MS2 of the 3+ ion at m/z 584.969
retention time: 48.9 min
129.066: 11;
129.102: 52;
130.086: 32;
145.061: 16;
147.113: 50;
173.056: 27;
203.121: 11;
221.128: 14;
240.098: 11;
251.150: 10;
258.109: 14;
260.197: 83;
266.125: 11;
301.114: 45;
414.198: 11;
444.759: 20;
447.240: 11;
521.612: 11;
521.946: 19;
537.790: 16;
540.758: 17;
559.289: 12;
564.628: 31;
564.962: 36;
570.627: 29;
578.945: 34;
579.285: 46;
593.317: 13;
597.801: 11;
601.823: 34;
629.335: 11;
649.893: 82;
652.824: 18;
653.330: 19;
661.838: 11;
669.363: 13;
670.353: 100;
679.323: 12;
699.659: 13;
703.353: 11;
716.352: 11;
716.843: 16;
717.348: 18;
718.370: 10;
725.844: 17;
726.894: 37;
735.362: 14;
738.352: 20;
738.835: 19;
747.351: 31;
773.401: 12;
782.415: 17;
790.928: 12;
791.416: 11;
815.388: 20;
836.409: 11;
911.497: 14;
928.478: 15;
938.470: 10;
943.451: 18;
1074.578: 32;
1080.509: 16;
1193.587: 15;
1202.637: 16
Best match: [Carbamyl]-EQIHQGEERLTELK
Estimated confidence: 99%
Modified residues: carbamylation on the N-terminus
Formula: C73H121N23O27
Calculated mass: 1751.8802 Da
Backbone bonds with an ion: 8 of 13
From protein: Structural maintenance of chromosomes protein 6 (SMC6, Q96SB8)
Location: 235-248
Precursor neutral mass: 1751.885 Da
Interpreted peaks: y(1)-H2O at 129.102, y(1)-NH3 at 130.086, a(1) at 145.061, y(1) at 147.113, b(1) at 173.056, internal IH at 251.150, y(2) at 260.197, internal HQ at 266.125, b(2) at 301.114, b(3) at 414.198, y(7)++ at 444.759, y(11)+++ at 447.240, y(9)++ at 537.790, y(10)++ at 601.823, y(11)-NH3++ at 661.838, y(11)++ at 670.353, y(12)++ at 726.894, b(12)-H2O++ at 738.352, b(12)-NH3++ at 738.835, b(12)++ at 747.351, y(13)-NH3++ at 782.415, y(13)++ at 790.928, y(9) at 1074.578, y(10) at 1202.637

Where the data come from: The biological material was derived from Homo sapiens. Digestion enzyme: trypsin. Fragmentation: HCD.